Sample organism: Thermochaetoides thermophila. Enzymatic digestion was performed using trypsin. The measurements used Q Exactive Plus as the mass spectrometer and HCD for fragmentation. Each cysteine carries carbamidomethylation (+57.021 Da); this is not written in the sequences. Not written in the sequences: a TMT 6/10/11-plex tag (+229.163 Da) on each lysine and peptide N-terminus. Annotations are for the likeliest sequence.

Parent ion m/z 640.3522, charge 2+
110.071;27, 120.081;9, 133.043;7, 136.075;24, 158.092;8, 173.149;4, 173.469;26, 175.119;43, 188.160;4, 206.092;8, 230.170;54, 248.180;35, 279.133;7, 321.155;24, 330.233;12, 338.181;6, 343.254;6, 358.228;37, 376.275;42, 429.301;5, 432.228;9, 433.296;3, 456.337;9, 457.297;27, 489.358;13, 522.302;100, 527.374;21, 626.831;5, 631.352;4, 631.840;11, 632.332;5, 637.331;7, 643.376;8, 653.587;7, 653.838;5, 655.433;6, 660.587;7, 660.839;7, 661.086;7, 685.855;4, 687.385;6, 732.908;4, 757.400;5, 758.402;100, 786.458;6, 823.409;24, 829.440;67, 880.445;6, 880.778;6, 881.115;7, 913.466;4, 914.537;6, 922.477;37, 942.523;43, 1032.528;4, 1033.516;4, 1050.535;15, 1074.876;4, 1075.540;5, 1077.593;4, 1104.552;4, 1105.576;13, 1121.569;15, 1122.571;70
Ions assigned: 175.119 -> y1 +R | 338.181 -> y2 +Y | 522.302 -> y4 +AI | 637.331 -> y5 +D | 823.409 -> y6 +W | 922.477 -> y7 +V | 358.228 -> b1 +Q | 457.297 -> b2 +V | 643.376 -> b3 +W | 758.402 -> b4 +D | 829.440 -> b5 +A | 942.523 -> b6 +I | 158.092 -> y1-17 | 321.155 -> y2-17 | 330.233 -> a1 | 429.301 -> a2 | 631.352 -> precursor-18^2 | 631.840 -> precursor-17^2 | 136.075 -> Y immonium | 230.170 -> tag ion
Best hit: QVWDAIYR (0.99)
Mods: only the fixed ones | Calculated mass: 1278.6924 Da | Backbone bonds with an ion: 7 of 7 | Protein: Endoplasmic oxidoreductin-1 (CTHT_0058530, G0SCV7) | Species: Chaetomium thermophilum